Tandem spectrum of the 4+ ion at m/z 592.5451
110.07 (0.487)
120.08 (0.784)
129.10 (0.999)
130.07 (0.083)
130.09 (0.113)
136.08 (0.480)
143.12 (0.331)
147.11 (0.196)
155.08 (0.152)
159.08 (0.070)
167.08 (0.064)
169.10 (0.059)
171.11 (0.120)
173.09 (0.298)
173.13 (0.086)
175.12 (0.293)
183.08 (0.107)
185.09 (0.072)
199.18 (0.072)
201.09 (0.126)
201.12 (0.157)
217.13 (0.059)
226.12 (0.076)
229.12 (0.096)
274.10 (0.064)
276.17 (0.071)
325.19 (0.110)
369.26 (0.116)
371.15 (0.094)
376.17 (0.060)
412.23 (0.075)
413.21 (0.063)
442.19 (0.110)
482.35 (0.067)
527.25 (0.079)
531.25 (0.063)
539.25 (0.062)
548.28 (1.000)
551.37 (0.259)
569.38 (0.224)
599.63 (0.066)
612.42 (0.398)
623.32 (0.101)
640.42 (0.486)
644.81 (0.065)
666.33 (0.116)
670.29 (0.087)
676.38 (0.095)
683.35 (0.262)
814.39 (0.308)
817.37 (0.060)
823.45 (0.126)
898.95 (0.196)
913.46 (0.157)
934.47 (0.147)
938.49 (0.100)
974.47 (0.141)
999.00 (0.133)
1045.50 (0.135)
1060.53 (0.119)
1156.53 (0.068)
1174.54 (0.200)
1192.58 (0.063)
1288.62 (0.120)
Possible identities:
1. EAAVEAPIREEYADFKPFER | very high, 99%
Modifications: none | Molecular formula: C107H159N27O34 | Precursor mass error: -1.3 ppm | Matched intensity: 37% | Protein's organism: Oryctolagus cuniculus | Neutral mass: 2366.151 Da | Residues the ladder does not order: E1-A2, A3-V4, P7-D14, F18-E19
Assigned peaks: 120.08 (imm. F); 136.08 (imm. Y); 173.09 (a2); 175.12 (y1); 183.08 (b2-H2O); 201.09 (b2); 226.12 (y3(2+)); 412.23 (y6(2+)); 531.25 (y4-NH3); 548.28 (y4); 599.63 (y14(3+)); 623.32 (y15(3+)); 666.33 (y16(3+)); 676.38 (y5); 823.45 (y6); 898.95 (y14(2+)); 934.47 (y15(2+)); 999.00 (y16(2+))

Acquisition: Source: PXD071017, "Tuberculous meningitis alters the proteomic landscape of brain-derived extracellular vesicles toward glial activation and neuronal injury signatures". Taxonomy: Oryctolagus cuniculus. The peptides result from digestion with trypsin. Analysis was carried out on Orbitrap Exploris 240.